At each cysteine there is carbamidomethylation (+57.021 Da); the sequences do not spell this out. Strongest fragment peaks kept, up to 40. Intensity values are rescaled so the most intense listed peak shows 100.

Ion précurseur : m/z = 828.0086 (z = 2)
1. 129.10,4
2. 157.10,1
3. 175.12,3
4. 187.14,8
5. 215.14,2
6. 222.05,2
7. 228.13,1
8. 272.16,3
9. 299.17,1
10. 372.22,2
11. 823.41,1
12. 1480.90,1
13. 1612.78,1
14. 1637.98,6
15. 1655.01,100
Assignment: none found

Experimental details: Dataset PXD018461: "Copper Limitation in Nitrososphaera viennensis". The sample is from Nitrososphaera viennensis EN76. Biomass filtered, bead-beating lysis, TRIzol protein extraction, methanol/acetone wash, in-solution Lys-C/trypsin digestion, desalting; 0.5 µg peptides on EASY-Spray C18, label-free DDA HCD on Q Exactive Plus. Conditions of this sample: strain: EN76; material: cells; treatment: copper limitation (TETA chelator); time: 13 days; extract: TRIzol protein extract. The proteins were cleaved with trypsin. Instrument: Q Exactive Plus. Fragments with a clear isotope pattern were recalculated as singly charged ions.